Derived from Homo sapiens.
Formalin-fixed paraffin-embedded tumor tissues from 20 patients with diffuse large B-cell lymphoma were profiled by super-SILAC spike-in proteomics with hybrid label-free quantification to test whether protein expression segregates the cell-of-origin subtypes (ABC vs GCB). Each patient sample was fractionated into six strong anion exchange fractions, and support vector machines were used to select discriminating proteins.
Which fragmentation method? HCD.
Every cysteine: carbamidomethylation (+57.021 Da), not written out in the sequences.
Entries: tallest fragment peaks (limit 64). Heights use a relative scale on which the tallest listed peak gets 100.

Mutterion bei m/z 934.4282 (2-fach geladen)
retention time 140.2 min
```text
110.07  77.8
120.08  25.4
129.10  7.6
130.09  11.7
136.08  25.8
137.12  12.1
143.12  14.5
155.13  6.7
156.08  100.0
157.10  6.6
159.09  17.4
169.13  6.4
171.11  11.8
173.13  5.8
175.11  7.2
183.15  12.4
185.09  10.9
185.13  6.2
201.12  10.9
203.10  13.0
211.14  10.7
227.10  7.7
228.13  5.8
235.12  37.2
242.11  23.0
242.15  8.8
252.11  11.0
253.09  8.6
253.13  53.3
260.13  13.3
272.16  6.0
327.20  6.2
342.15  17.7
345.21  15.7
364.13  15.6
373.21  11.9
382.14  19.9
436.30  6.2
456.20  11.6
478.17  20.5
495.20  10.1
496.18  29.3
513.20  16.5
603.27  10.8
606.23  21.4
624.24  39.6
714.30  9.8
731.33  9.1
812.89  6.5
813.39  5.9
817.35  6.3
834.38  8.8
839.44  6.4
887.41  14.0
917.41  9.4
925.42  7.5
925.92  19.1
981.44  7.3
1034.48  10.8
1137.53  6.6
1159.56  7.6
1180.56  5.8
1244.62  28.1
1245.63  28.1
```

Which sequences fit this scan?
EDHNQPLFGVQFNWH
Confidence: 0.99
Could also be: nothing close

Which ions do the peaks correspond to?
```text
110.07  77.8 imm. H
120.08  25.4 imm. F
129.10  7.6 internal GV-CO
130.09  11.7 ?
136.08  25.8 ?
137.12  12.1 ?
143.12  14.5 ?
155.13  6.7 ?
156.08  100.0 y1
157.10  6.6 internal GV
159.09  17.4 imm. W
169.13  6.4 ?
171.11  11.8 ?
173.13  5.8 ?
175.11  7.2 ?
183.15  12.4 internal PL-CO
185.09  10.9 ?
185.13  6.2 ?
201.12  10.9 ?
203.10  13.0 ?
211.14  10.7 internal PL
227.10  7.7 ?
228.13  5.8 internal VQ
235.12  37.2 ?
242.11  23.0 ?
242.15  8.8 ?
252.11  11.0 internal HN
253.09  8.6 internal DH
253.13  53.3 ?
260.13  13.3 ?
272.16  6.0 ?
327.20  6.2 ?
342.15  17.7 y2
345.21  15.7 ?
364.13  15.6 b3-H2O
373.21  11.9 ?
382.14  19.9 b3
436.30  6.2 ?
456.20  11.6 y3
478.17  20.5 b4-H2O
495.20  10.1 internal DHNQ
496.18  29.3 b4
513.20  16.5 ?
603.27  10.8 y4
606.23  21.4 b5-H2O
624.24  39.6 b5
714.30  9.8 y5-NH3
731.33  9.1 y5
812.89  6.5 ?
813.39  5.9 ?
817.35  6.3 b7-NH3
834.38  8.8 b7
839.44  6.4 ?
887.41  14.0 y7
917.41  9.4 ?
925.42  7.5 precursor-H2O^2
925.92  19.1 precursor-NH3^2
981.44  7.3 b8
1034.48  10.8 y8
1137.53  6.6 b10
1159.56  7.6 ?
1180.56  5.8 ?
1244.62  28.1 y10
1245.63  28.1 y10 iso1
```

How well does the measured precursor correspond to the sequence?
The m/z should be 934.4292 in theory, so the error is -1.0 ppm.

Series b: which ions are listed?
b3, b4, b5, b7, b8 and b10.